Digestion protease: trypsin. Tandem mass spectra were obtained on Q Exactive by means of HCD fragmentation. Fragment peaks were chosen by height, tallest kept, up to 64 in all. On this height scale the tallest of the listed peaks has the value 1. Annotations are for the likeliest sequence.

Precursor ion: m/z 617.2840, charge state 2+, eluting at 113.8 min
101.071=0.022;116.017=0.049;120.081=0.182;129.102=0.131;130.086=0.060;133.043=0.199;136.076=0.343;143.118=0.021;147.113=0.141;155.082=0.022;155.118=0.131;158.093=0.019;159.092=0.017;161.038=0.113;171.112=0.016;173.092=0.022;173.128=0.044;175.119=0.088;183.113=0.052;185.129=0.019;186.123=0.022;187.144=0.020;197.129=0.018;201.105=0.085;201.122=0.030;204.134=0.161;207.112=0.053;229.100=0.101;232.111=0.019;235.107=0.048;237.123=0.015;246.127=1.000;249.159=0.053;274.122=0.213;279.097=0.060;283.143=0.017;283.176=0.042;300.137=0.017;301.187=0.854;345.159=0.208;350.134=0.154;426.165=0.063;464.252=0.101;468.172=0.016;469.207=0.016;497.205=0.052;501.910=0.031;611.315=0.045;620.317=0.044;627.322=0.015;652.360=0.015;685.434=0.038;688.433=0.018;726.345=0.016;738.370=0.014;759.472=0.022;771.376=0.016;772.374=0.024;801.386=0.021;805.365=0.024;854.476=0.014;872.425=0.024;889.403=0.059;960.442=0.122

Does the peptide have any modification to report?
Affirmative: carbamidomethylation on C1.

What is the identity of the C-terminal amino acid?
Lysine, K.

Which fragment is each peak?
246.127: a2, 301.187: y3, 136.076: imm Y, 274.122: b2, 345.159: b3, 133.043: a1, 120.081: imm F, 204.134: y2, 350.134: int AYD, 147.113: y1, 129.102: y1-H2O, 960.442: y8, 464.252: y4, 426.165: int YDF, 130.086: y1-NH3, 279.097: int YD, 889.403: y7, 207.112: int AY-CO, 497.205: int AYDF, 235.107: int AY, 611.315: y5, 283.176: y3-H2O, 155.082: int PG, 186.123: y2-H2O, 185.129: int LA, 726.345: y6

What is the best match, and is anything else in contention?
C[Carbamidomethyl]LAYDFYPGK (prob. 99%)

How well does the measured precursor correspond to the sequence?
Referenced to the computed m/z of 617.2841, the error is -0.1 ppm.

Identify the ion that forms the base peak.
It is a2 at m/z 246.127: the first 2 residues (CL), charge 1+, minus CO.

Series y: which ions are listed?
y1, y2, y3, y4, y5, y6, y7 and y8.